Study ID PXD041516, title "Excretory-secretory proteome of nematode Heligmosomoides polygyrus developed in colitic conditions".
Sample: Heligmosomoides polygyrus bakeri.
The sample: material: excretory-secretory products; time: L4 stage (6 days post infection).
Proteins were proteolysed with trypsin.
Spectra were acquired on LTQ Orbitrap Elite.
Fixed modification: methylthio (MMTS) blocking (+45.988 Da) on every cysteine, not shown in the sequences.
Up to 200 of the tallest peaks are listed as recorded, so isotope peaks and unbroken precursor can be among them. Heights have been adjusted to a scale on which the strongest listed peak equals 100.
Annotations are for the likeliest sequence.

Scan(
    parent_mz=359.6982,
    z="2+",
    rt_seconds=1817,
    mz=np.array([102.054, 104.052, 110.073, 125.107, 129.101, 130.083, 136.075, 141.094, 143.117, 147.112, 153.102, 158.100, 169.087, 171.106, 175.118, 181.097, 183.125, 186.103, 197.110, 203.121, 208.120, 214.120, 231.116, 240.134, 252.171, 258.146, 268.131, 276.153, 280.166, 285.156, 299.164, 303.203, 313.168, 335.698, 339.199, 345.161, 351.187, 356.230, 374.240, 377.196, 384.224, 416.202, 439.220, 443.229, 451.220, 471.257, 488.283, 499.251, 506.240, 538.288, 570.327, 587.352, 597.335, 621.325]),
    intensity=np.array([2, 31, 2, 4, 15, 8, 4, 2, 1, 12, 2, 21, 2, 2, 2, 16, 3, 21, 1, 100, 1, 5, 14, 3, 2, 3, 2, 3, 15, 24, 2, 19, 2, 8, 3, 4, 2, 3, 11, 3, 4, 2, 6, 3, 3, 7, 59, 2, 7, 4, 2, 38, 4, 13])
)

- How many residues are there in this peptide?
  It contains 7 residues.

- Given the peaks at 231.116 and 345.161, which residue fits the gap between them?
  Spacing 114.045 -> asparagine (N), residue mass 114.043.

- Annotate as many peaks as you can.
  147.112 = y1 | 303.203 = y3 | 374.240 = y4 | 488.283 = y5 | 587.352 = y6 | 231.116 = b2 | 345.161 = b3 | 129.101 = y1-H2O | 356.230 = y4-H2O | 471.257 = y5-NH3 | 570.327 = y6-NH3 | 203.121 = a2 | 351.187 = prec-NH3 2+ | 214.120 = internal VN | 285.156 = internal VNA | 384.224 = internal VNAV | 104.052 = imm M

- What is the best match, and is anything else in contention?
    MVNAVGK	0.99

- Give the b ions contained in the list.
  b2 and b3.

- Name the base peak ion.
  That's a2 at m/z 203.121, in other words the first 2 residues (MV), charge 1+, minus CO.

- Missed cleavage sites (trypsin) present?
  The peptide contains none.

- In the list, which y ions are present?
  y1, y3, y4, y5 and y6.